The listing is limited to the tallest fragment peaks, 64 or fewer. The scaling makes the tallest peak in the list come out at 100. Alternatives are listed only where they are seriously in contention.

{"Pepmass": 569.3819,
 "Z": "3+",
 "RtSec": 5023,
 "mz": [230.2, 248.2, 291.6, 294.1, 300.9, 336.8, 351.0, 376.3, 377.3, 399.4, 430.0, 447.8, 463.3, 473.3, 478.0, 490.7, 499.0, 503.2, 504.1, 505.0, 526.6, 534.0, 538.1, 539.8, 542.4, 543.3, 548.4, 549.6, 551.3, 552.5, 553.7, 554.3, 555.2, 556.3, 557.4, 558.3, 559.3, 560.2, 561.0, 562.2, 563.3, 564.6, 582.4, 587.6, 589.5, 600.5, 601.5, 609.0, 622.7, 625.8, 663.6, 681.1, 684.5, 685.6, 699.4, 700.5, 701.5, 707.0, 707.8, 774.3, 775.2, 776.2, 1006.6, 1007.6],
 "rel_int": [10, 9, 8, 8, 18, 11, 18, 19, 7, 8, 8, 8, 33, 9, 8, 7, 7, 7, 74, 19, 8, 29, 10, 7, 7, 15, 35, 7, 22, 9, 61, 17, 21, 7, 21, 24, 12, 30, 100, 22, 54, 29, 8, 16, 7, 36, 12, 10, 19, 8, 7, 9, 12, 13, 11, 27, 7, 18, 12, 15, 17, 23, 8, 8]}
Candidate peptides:
* (+229.16)-K(+229.16)IPPLVHSK(+229.16) (prob. 0.99)
Mods: a TMT 6/10/11-plex tag on the N-terminus, a TMT 6/10/11-plex tag on K1 and a TMT 6/10/11-plex tag on K9; Chemical formula: C72[13C]12H143N16[15N]3O17; Theoretical neutral mass: 1705.1223 Da; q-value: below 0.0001; Measured neutral mass: 1705.124 Da
Peak assignments: y3++ at 300.9; y1 at 376.3; b3++ at 399.4; b4++ at 447.8; y2 at 463.3; y7++ at 504.1; b6++ at 553.7; y8++ at 560.2; parent-H2O+++ at 563.3; y3-H2O at 582.4; b1 at 587.6; y3 at 600.5; y3 M+1 at 601.5; b7++ at 622.7; y4 at 699.4; b2 at 700.5; b2 M+1 at 701.5; y7 at 1006.6

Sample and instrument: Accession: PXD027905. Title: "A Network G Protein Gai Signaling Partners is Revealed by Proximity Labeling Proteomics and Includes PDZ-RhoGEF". Sample source (organism): Homo sapiens. The sample was digested using trypsin. Acquisition: CID on Orbitrap Fusion. The fragment scans are low resolution (about ±0.5 m/z).